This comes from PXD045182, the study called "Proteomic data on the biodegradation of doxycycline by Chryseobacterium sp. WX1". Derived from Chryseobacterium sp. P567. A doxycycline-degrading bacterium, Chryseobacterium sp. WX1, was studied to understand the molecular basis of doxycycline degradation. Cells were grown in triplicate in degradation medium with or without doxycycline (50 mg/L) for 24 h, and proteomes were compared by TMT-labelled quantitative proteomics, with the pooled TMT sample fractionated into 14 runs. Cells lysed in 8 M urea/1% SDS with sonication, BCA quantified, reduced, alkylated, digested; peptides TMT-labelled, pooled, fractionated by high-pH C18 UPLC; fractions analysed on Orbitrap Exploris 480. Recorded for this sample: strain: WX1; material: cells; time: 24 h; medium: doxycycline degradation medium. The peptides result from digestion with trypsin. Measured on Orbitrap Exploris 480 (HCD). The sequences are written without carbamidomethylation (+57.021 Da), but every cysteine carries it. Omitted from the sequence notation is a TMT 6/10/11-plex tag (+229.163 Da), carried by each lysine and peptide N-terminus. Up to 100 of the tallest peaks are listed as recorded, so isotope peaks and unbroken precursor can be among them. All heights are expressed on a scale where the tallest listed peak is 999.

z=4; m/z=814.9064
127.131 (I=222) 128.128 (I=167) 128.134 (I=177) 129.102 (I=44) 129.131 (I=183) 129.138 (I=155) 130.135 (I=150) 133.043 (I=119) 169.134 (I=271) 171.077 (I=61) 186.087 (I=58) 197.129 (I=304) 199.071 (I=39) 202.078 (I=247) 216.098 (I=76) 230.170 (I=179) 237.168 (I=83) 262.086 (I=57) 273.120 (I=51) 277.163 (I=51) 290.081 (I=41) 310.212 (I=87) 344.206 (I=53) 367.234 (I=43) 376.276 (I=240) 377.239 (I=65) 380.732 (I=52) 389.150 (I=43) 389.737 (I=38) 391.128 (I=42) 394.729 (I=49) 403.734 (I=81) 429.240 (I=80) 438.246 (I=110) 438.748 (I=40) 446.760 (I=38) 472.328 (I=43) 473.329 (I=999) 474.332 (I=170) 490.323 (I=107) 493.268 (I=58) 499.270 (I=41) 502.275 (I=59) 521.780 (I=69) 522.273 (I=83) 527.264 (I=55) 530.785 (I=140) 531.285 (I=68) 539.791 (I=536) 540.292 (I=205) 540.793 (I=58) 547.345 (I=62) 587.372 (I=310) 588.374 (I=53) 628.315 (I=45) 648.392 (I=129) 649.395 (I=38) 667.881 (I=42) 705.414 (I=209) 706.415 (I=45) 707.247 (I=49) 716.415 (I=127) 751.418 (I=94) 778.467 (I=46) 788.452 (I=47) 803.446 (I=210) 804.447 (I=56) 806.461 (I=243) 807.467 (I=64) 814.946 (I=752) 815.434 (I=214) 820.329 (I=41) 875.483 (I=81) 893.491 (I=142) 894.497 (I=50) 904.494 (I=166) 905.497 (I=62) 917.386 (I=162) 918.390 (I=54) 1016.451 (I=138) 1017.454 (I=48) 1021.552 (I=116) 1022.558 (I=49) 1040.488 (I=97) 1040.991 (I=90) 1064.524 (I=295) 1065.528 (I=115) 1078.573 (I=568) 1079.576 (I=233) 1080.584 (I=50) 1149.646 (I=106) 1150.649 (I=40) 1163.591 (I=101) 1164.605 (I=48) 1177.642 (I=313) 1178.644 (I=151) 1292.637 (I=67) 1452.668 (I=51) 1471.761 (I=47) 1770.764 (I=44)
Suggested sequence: FLGTGTSQGVPVIGCTCEVCTSQ[+0.9840]NPK
Assignment confidence: 98%
Not ruled out: -
Elemental formula: C132[13C]8H228N34[15N]2O46S3; Theoretical neutral mass: 3255.5980 Da; Precursor mass error: -0.5 ppm; Share of listed intensity explained: 69%; Source protein: MBL fold metallo-hydrolase (EG352_21405, A0AAD0Z0Q2); Position in protein: 5-30; Measured neutral mass: 3255.596 Da
Peak assignments:
reporter: 127.131
reporter: 128.128
reporter: 128.134
reporter: 129.131
reporter: 129.138
reporter: 130.135
immonium C(cam): 133.043
internal-VP-28: 169.134
internal-QG: 186.087
internal-VP: 197.129
internal-SQ: 216.098
whole tag: 230.170
y2(2+): 237.168
internal-CT: 262.086
internal-SQG: 273.120
internal-CE: 290.081
internal-PVI: 310.212
internal-PVIG: 367.234
y1: 376.276
b1: 377.239
internal-CEV: 389.150
internal-TCE: 391.128
y2: 473.329
y2 isotope: 474.332
b2: 490.323
internal-PVIGC: 527.264
b3: 547.345
y3: 587.372
y3 isotope: 588.374
internal-PVIGCT: 628.315
b4: 648.392
b4 isotope: 649.395
b5: 705.414
b5 isotope: 706.415
y4: 716.415
a6: 778.467
b6-18: 788.452
y5: 803.446
y5 isotope: 804.447
b6: 806.461
b6 isotope: 807.467
b7-18: 875.483
b7: 893.491
b7 isotope: 894.497
y6: 904.494
y6 isotope: 905.497
b8: 1021.552
b8 isotope: 1022.558
y16(2+): 1040.488
y16(2+) isotope: 1040.991
y7: 1064.524
y7 isotope: 1065.528
b9: 1078.573
b9 isotope: 1079.576
b9 2nd isotope: 1080.584
a10: 1149.646
a10 isotope: 1150.649
y8: 1163.591
b10: 1177.642
b10 isotope: 1178.644
y9: 1292.637
y10: 1452.668
y13: 1770.764